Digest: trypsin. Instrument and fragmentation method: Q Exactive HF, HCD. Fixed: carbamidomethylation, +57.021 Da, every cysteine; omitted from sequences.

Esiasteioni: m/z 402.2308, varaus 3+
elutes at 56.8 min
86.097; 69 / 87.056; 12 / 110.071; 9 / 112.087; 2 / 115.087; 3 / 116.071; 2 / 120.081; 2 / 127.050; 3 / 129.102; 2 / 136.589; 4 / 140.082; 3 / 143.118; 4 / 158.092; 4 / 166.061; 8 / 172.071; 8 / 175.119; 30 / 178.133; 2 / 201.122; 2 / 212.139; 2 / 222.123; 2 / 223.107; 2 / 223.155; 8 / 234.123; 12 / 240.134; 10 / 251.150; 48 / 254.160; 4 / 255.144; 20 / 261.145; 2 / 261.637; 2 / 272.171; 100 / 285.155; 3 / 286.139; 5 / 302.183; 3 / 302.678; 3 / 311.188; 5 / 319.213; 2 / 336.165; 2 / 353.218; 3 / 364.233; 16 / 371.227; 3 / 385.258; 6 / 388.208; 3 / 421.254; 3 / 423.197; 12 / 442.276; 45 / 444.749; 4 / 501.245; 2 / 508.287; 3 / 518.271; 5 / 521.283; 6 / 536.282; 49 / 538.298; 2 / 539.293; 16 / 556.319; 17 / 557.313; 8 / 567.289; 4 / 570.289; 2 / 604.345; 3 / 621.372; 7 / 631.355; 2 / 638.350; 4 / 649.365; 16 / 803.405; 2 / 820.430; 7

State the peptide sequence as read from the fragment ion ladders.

Charge 3+ and m/z 402.2308 put the neutral mass of the precursor at 1203.671 Da.

y ladder, read from the C-terminal end, beginning with water plus a proton (19.018):
y1 175.119: +156.101 = R
y2 272.171: +97.052 = P
y3 385.258: +113.087 = L/I
y4 442.276: +57.018 = G
y5 556.319: +114.043 = N
Subtract the last y ion from the whole peptide (MH+): 648.36 = residues left unassigned

b ions in order from the N-terminus, measured from a proton (1.007):
b2 251.150: +250.143 = a gap that could be H + L/I
b3 364.233: +113.083 = L/I
b4 421.254: +57.021 = G
b5 536.282: +115.028 = D
b6 649.365: +113.083 = L/I
b8 820.430: +171.065 = a gap that could be G + N
Mass difference, last b ion to MH+ minus H2O: 366.24 = residues left unassigned

Putting the steps together: <gap 250.143>LGDLNGLPR. This is not a full sequence. Each L may be isoleucine.

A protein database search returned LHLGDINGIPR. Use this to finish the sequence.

LH accounts for the 250.143 gap (calc. 250.143).
Calculated mass 1203.672 Da; observed 1203.671 Da.

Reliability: confident
Matched peaks: 272.171 is y2, 86.097 is imm. L/I, 536.282 is b5, 251.150 is b2, 442.276 is y4, 175.119 is y1, 255.144 is y2-NH3, 556.319 is y5, 364.233 is b3, 539.293 is y5-NH3, 649.365 is b6, 423.197 is internal HLGD, 87.056 is imm. N, 110.071 is imm. H, 172.071 is internal NG, 223.155 is a2, 820.430 is b8, 621.372 is a6, 385.258 is y3, 518.271 is b5-H2O, 286.139 is internal LGD, 136.589 is y2^2+, 158.092 is y1-NH3, 254.160 is y2-H2O, 421.254 is b4, 508.287 is a5, 285.155 is internal ING, 112.087 is imm. R-NH3, 631.355 is b6-H2O, 803.405 is b8-NH3